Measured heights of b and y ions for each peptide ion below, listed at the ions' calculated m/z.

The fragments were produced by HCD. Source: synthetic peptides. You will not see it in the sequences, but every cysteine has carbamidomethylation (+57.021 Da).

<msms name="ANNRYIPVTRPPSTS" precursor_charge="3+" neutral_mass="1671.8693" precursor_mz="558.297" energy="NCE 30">
<m_z>106.050 186.087 207.098 228.619 310.151 366.693 415.219 456.231 464.754 471.256 488.235 593.328 619.295 644.336 732.379 733.897 744.402 745.384 784.421 801.423 844.452 928.500 941.505</m_z>
<rel>124 34 72 22 83 52 177 143 17 594 169 135 537 75 773 140 38 699 178 24 222 21 999</rel>
<annotation>"y1" "b2" "y2" "b4²⁺" "b5²⁺" "b6²⁺" "b7²⁺" "b4" "b8²⁺" "y9²⁺" "y5" "b10²⁺" "b5" "y6" "b6" "b13²⁺" "y13²⁺" "y7" "b14²⁺" "y14²⁺" "y8" "b8" "y9"</annotation>
</msms>

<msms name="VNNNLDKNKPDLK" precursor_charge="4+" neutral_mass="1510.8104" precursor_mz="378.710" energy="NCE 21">
<m_z>147.113 214.119 236.642 260.197 281.508 300.689 357.545 357.711 375.224 395.559 418.214 421.758 433.574 442.204 471.588 479.272 535.814 592.835 600.372 649.857 714.414</m_z>
<rel>54 46 40 459 18 7 5 23 6 14 7 51 224 20 999 77 65 141 14 86 13</rel>
<annotation>"y1" "b2" "y4²⁺" "y2" "y7³⁺" "y5²⁺" "y9³⁺" "y6²⁺" "y3" "y10³⁺" "b11³⁺" "y7²⁺" "y11³⁺" "b4" "y12³⁺" "y8²⁺" "y9²⁺" "y10²⁺" "y5" "y11²⁺" "y6"</annotation>
</msms>

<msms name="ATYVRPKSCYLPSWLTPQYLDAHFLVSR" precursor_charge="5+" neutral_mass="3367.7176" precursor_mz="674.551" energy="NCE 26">
<m_z>173.092 175.119 262.151 277.161 336.155 353.198 361.219 379.719 415.238 435.224 447.232 472.751 474.303 479.583 482.589 508.594 516.272 529.293 532.271 570.620 591.325 608.315 610.825 613.803 621.372 641.998 670.345 674.854 677.355 718.871 723.380 758.431 762.387 771.389 773.904 816.473 829.468 830.446 847.426 855.427 911.969 944.495 962.493 1057.579 1220.642 1339.683 1348.701</m_z>
<rel>44 21 39 13 24 3 38 21 165 27 9 29 59 5 765 7 125 46 10 35 87 16 155 15 82 202 70 307 10 18 999 38 172 10 220 9 62 34 61 316 102 43 63 41 53 18 6</rel>
<annotation>"b2" "y1" "y2" "y7³⁺" "b3" "y9³⁺" "y3" "y6²⁺" "y7²⁺" "b4" "b11³⁺" "y8²⁺" "y4" "b12³⁺" "y12³⁺" "b13³⁺" "y13³⁺" "y9²⁺" "b9²⁺" "b14³⁺" "b5" "b15³⁺" "y10²⁺" "b10²⁺" "y5" "b16³⁺" "b11²⁺" "y11²⁺" "y17³⁺" "b12²⁺" "y12²⁺" "y6" "b13²⁺" "b19³⁺" "y13²⁺" "b7" "y7" "y14²⁺" "b21³⁺" "b14²⁺" "b15²⁺" "y8" "b16²⁺" "y9" "y10" "b11" "y11"</annotation>
</msms>

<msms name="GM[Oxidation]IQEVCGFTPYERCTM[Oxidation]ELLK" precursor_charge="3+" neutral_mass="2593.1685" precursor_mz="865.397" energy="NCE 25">
<m_z>147.113 205.064 260.197 318.148 446.207 575.249 674.318 728.352 778.876 852.410 880.921 960.936 1010.470 1074.992 1139.021 1195.563 1195.581</m_z>
<rel>136 763 93 247 135 136 200 255 205 85 446 999 767 693 586 368 368</rel>
<annotation>"y1" "b2" "y2" "b3" "b4" "b5" "b6" "y11²⁺" "y12²⁺" "y13²⁺" "y14²⁺" "y15²⁺" "y16²⁺" "y17²⁺" "y18²⁺" "y19²⁺" "y9"</annotation>
</msms>

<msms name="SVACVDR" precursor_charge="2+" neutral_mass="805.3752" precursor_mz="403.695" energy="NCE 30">
<m_z>175.119 187.108 258.145 275.126 290.146 310.645 389.214 549.245 620.282</m_z>
<rel>152 234 31 43 32 25 139 227 999</rel>
<annotation>"y1" "b2" "b3" "y4²⁺" "y2" "y5²⁺" "y3" "y4" "y5"</annotation>
</msms>

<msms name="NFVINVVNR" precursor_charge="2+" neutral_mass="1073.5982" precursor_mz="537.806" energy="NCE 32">
<m_z>175.119 262.119 289.162 357.716 361.187 388.230 407.251 474.271 480.785 487.299 588.314 601.342 687.382 714.426 813.494 960.562</m_z>
<rel>63 499 55 12 453 144 2 13 3 101 5 521 8 999 751 12</rel>
<annotation>"y1" "b2" "y2" "y6²⁺" "b3" "y3" "y7²⁺" "b4" "y8²⁺" "y4" "b5" "y5" "b6" "y6" "y7" "y8"</annotation>
</msms>